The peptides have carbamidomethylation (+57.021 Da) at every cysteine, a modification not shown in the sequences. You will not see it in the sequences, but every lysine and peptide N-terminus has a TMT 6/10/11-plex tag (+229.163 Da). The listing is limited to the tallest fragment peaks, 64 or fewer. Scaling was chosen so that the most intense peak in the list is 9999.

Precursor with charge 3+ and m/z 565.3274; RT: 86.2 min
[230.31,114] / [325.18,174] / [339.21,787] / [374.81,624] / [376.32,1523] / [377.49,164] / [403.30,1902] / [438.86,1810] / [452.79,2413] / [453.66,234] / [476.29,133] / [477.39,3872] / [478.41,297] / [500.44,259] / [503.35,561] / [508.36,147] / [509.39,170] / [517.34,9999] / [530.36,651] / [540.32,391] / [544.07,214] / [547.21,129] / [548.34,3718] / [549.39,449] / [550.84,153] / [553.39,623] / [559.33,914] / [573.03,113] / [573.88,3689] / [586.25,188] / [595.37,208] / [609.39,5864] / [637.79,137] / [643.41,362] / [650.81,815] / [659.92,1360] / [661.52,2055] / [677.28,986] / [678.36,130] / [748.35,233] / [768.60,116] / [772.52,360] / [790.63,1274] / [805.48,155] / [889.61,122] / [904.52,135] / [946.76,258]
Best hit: YFHAGVELATK
Confidence: almost certain
PTMs: only the fixed ones | Intensity explained: 87% | Bond coverage: 9 of 10 | Source protein: EXPERA domain-containing protein (PAPYR_5629, A0ABQ8UPM5) | Order not fixed by the main ion series: Y1-F2
Peak annotations: 376.32 [y1+]; 477.39 [y2+]; 548.34 [y3+]; 661.52 [y4+]; 790.63 [y5+]; 889.61 [y6+]; 946.76 [y7+]; 540.32 [b2+]; 677.28 [b3+]; 339.21 [b3++]; 748.35 [b4+]; 374.81 [b4++]; 805.48 [b5+]; 403.30 [b5++]; 904.52 [b6+]; 452.79 [b6++]; 517.34 [b7++]; 573.88 [b8++]; 609.39 [b9++]; 659.92 [b10++]; 530.36 [y3-H2O+]; 772.52 [y5-H2O+]; 500.44 [y8-H2O++]; 559.33 [p-H2O+++]; 377.49 [y1+ iso1]; 478.41 [y2+ iso1]; 549.39 [y3+ iso1]; 678.36 [b3+ iso1]

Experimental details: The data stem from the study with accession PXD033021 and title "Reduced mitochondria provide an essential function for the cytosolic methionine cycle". Sample from Paratrimastix pyriformis. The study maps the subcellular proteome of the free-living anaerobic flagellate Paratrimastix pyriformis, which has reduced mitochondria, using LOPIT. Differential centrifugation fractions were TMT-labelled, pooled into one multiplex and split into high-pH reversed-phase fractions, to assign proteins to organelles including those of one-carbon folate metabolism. The sample: material: cells; tmt channels: differential centrifugation subcellular fractions (LOPIT). Protease: trypsin. Which instrument and fragmentation? Orbitrap Fusion and CID. The fragment scans are low resolution (about ±0.5 m/z).